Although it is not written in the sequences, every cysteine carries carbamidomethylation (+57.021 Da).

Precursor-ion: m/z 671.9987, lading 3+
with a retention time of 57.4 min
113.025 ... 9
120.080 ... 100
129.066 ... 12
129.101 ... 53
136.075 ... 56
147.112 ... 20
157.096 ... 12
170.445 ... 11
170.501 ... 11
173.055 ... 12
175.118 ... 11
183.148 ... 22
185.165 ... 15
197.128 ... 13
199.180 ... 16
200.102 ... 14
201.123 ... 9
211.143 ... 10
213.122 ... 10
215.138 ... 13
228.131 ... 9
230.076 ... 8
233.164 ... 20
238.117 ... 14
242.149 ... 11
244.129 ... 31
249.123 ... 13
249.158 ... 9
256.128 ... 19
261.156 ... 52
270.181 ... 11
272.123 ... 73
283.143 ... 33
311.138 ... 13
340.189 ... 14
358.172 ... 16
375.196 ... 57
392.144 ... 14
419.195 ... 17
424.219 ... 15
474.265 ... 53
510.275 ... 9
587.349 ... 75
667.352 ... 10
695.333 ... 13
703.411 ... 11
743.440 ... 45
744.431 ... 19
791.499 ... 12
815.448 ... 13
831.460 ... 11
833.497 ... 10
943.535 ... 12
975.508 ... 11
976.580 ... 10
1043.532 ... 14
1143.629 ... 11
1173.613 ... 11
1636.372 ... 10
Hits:
  DGVFLYFEDNAGVIVNNK (99%)
Mods: none
Molecular formula: C92H136N22O29
Calculated mass: 2012.9844 Da
Mass error: -5.0 ppm
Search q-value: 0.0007
Residues whose order the peaks leave open: D1-G2, L5-Y6, F7-E8, D9-A11, G12-V13
Identified fragments:
147.112 → y1
261.156 → y2
375.196 → y3
474.265 → y4
587.349 → y5
743.440 → y7
1043.532 → y10
173.055 → b2
272.123 → b3
419.195 → b4
695.333 → b6
129.101 → y1-H2O
358.172 → y3-NH3
244.129 → a3
129.066 → int. AG
157.096 → int. GV
228.131 → int. AGV
230.076 → int. DN
270.181 → int. GVI
283.143 → int. YF-CO
311.138 → int. YF
392.144 → int. FED
424.219 → int. FLY
120.080 → imm(F)
136.075 → imm(Y)

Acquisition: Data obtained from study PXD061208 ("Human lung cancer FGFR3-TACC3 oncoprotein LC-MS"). The sample was taken from Homo sapiens. Sample details: strain: A549; material: cell lysate immunoprecipitate; extract: anti-FLAG immunoprecipitation. The protease used was trypsin. Spectra were recorded on Orbitrap Exploris 480 using HCD fragmentation.